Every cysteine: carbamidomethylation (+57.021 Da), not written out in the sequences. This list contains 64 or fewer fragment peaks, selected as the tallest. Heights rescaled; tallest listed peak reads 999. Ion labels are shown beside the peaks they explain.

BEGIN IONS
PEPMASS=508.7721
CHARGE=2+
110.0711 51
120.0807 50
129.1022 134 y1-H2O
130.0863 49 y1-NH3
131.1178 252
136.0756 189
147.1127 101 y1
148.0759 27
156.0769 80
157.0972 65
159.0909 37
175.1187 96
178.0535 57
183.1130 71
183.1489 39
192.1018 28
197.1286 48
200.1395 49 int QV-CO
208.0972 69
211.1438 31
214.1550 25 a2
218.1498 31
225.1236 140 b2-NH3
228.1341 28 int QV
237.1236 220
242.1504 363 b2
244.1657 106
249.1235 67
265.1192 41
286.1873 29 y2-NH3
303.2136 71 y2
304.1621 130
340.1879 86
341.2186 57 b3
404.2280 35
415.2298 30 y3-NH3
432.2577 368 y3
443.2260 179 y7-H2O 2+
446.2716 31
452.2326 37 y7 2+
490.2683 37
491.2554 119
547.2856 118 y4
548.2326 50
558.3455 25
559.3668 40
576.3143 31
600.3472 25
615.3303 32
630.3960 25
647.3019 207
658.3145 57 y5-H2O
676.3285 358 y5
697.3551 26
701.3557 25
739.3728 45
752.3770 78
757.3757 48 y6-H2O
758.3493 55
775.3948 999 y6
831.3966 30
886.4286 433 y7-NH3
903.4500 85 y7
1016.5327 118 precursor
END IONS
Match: LQVEDERK (99%)
Theoretical neutral mass: 1015.5298 Da
Order not shown by the fragments: none

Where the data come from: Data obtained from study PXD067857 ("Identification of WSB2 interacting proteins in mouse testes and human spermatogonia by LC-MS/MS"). The study's record names Homo sapiens and Mus musculus. Anti-WSB2 or IgG immunoprecipitation with Protein A Dynabeads, SDS elution, SDS-PAGE, in-gel reduction, alkylation and trypsin digestion, C18 StageTip cleanup; Orbitrap Fusion Lumos HCD, label-free quantification. Sample details: material: testis lysate; treatment: control IgG pull-down. Protease for the digest: trypsin. Analysis was carried out on Orbitrap Fusion Lumos. Where isotope peaks gave a fragment's charge, it was converted to its singly charged m/z.